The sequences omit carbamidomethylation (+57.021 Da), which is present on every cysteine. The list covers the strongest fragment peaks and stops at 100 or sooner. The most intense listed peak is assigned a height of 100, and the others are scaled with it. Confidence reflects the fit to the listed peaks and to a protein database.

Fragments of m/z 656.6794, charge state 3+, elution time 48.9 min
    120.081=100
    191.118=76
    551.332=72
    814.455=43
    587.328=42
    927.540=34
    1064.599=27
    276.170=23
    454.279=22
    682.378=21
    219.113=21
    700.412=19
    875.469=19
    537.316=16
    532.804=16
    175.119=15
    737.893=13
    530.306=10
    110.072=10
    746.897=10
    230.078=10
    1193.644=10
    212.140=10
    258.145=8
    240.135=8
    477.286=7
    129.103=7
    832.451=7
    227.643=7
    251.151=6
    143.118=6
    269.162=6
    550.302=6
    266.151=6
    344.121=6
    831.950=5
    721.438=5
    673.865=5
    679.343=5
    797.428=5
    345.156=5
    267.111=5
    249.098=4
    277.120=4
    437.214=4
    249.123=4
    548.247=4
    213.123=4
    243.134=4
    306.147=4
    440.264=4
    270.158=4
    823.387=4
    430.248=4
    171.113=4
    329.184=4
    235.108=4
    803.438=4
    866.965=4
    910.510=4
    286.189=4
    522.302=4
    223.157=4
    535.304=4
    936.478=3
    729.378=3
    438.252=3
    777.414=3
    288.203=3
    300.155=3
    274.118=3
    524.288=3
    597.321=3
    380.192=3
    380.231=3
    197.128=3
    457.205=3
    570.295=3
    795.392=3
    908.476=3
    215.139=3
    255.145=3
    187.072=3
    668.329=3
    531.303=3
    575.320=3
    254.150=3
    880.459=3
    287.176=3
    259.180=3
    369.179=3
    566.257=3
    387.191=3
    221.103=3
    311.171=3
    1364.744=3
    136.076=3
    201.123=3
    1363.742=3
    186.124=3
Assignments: {"imm(H)": 110.072, "imm(F)": 120.081, "internal GL-CO": 143.118, "internal GL": 171.113, "y1+": 175.119, "internal EG": 187.072, "a2+": 191.118, "internal LE-CO": 215.139, "b2+": 219.113, "internal HL-CO": 223.157, "internal FS": 235.108, "internal SGL-H2O": 240.135, "internal LE": 243.134, "internal EH-H2O": 249.098, "internal HL": 251.151, "internal SGL": 258.145, "internal EH": 267.111, "y2+": 288.203, "internal GLE": 300.155, "b3+": 306.147, "b4-H2O+": 345.156, "internal LEH": 380.192, "internal SGLE": 387.191, "internal GLEH": 437.214, "y10-NH3++": 524.288, "y5+": 530.306, "y10++": 532.804, "y6+": 587.328, "y11++": 597.321, "y13-NH3++": 673.865, "y13++": 682.378, "y7+": 700.412, "y14-H2O++": 737.893, "y14++": 746.897, "y8-NH3+": 797.428, "y15++": 803.438, "y8+": 814.455, "y16++": 831.950, "y16++ isotope": 832.451, "y17++": 875.469, "y9-NH3+": 910.510, "y9+": 927.540, "y10+": 1064.599, "y11+": 1193.644, "y13+": 1363.742, "y13+ isotope": 1364.744}
Proposed sequence: AFSGLEGLEHLNLGGNAIR - probable, 90%
Modified residues: none; Calculated mass: 1967.0225 Da; Error: -3.1 ppm; Matched intensity: 65%; Source protein: Leucine-rich repeats and immunoglobulin-like domains protein 1 (LRIG1, Q96JA1); Residues whose order the peaks leave open: A1-F2, G7-L8, G15-A17

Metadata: The sample analysed here came from Homo sapiens. The protease here was trypsin. Dissociation method: HCD.